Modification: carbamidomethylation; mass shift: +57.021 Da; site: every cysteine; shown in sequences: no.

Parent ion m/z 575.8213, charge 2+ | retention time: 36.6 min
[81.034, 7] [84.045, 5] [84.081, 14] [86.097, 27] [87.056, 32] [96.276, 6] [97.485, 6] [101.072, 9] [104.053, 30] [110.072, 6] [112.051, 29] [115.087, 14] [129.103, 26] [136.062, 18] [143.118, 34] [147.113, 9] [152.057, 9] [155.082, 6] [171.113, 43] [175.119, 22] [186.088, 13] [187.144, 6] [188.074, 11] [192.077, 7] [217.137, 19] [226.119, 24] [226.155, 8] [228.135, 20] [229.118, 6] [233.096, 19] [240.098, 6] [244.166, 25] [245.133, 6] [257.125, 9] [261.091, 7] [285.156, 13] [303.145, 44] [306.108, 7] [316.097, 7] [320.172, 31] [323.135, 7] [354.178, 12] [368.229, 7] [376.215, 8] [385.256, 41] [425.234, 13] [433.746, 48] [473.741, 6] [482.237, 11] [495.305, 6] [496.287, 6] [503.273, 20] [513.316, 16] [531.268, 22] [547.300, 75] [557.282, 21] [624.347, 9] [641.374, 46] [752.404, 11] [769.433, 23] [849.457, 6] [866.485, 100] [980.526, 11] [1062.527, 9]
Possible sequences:
  VANPQQQPLR [0.99]
Formula: C49H83N17O15
Error: +2.3 ppm
Bonds covered: 7 of 9
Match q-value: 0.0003
Measured neutral mass: 1149.628 Da
Order taken from the database: V1-A2, P8-L9
Assigned peaks: 84.045 (Imm-Q-NH3) | 86.097 (Imm-L/I) | 87.056 (Imm-N) | 101.072 (Imm-Q) | 143.118 (a2) | 171.113 (b2) | 175.119 (y1) | 186.088 (int. AN) | 226.119 (int. PQ) | 257.125 (int. QQ) | 285.156 (b3) | 354.178 (int. PQQ) | 368.229 (y3-NH3) | 385.256 (y3) | 425.234 (y7-NH3^2+) | 433.746 (y7^2+) | 482.237 (int. PQQQ) | 495.305 (y4-H2O) | 496.287 (y4-NH3) | 513.316 (y4) | 624.347 (y5-NH3) | 641.374 (y5) | 752.404 (y6-NH3) | 769.433 (y6) | 849.457 (y7-NH3) | 866.485 (y7) | 980.526 (y8)

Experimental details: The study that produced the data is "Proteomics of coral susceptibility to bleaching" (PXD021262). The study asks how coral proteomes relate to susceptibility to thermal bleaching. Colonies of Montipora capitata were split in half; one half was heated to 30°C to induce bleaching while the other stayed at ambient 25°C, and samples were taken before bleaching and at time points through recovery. Sample details: organism: Montipora capitata; material: coral tissue and skeletal matrix. Proteolysis: trypsin. The instrument in this experiment was Q Exactive; ions were fragmented by HCD.